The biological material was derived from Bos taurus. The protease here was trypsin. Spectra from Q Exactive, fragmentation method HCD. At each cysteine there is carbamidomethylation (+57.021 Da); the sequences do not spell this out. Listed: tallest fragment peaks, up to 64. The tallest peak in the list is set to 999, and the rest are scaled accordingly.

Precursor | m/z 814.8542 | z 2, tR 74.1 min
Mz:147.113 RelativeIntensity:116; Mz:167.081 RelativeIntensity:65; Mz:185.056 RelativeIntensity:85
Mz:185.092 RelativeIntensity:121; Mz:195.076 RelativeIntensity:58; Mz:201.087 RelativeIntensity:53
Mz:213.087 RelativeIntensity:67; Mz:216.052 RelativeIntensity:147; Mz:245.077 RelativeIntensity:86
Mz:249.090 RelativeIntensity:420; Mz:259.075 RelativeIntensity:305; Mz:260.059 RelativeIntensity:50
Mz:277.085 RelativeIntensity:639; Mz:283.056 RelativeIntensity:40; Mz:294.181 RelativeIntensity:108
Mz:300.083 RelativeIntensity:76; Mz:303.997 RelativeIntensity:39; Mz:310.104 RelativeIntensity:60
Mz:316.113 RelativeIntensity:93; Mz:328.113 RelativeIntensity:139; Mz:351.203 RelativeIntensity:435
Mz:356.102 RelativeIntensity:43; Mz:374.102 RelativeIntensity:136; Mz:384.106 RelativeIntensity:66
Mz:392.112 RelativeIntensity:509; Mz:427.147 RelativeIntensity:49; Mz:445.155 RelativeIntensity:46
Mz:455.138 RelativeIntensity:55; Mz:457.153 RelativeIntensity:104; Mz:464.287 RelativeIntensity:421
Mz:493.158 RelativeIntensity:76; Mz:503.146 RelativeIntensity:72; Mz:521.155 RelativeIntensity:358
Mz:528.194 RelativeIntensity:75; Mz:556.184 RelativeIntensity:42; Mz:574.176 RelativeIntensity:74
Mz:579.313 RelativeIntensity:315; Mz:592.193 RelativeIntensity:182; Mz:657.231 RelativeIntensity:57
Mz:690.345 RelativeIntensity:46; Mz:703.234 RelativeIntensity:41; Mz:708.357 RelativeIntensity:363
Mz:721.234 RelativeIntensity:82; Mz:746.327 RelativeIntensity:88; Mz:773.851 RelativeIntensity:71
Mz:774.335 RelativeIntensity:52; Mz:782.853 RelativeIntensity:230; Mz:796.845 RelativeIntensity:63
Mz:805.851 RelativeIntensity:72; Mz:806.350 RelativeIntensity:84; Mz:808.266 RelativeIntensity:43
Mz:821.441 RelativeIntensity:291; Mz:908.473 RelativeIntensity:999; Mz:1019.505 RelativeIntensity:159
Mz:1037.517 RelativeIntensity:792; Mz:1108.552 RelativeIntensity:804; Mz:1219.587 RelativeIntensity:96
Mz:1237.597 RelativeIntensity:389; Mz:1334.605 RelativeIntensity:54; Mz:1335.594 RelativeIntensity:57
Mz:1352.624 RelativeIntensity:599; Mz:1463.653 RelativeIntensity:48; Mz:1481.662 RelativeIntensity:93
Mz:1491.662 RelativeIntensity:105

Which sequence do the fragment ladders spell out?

The precursor's neutral mass is 1627.694 Da, given m/z 814.8542 and charge 2+.

y series, reading in from the C-terminus, initial value water plus a proton (19.018):
y1 147.113: +128.095 = K
y2 294.181: +147.068 = F
y3 351.203: +57.022 = G
y4 464.287: +113.084 = L/I
y5 579.313: +115.026 = D
y6 708.357: +129.044 = E
y7 821.441: +113.084 = L/I
y8 908.473: +87.032 = S
y9 1037.517: +129.044 = E
y10 1108.552: +71.035 = A
y11 1237.597: +129.045 = E
y12 1352.624: +115.027 = D
y13 1481.662: +129.038 = E
The last y ion falls 147.04 short of MH+, which corresponds to M(+15.99)

b series, read from the N-terminus, beginning at a proton (1.007):
b2 277.085: +276.078 = perhaps E + M(+15.99) (order unknown)
b3 392.112: +115.027 = D
b4 521.155: +129.043 = E
b5 592.193: +71.038 = A
b6 721.234: +129.041 = E
b7 808.266: +87.032 = S

M[Oxidation]EDEAESLEDLGFK, calculated mass 1627.692 Da, is the peptide that was matched. The ladders do not distinguish L from I.

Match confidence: firm
Fragment annotation: 147.113 (y1 +K); 294.181 (y2 +F); 351.203 (y3 +G); 464.287 (y4 +L); 579.313 (y5 +D); 708.357 (y6 +E); 821.441 (y7 +L); 908.473 (y8 +S); 1037.517 (y9 +E); 1108.552 (y10 +A); 1237.597 (y11 +E); 1352.624 (y12 +D); 1481.662 (y13 +E); 277.085 (b2 +M[Oxidation]E); 392.112 (b3 +D); 521.155 (b4 +E); 592.193 (b5 +A); 721.234 (b6 +E); 808.266 (b7 +S); 690.345 (y6-H2O); 1019.505 (y9-H2O); 1219.587 (y11-H2O); 1334.605 (y12-H2O); 1335.594 (y12-NH3); 1463.653 (y13-H2O); 213.087 (b2-CH4SO); 259.075 (b2-H2O); 328.113 (b3-CH4SO); 374.102 (b3-H2O); 457.153 (b4-CH4SO); 503.146 (b4-H2O); 528.194 (b5-CH4SO); 574.176 (b5-H2O); 249.090 (a2); 493.158 (a4); 782.853 (p-CH4SO++); 805.851 (p-H2O++); 201.087 (internal EA); 245.077 (internal ED); 316.113 (internal DEA); 445.155 (internal EDEA); 806.350 (p-H2O++ 13C)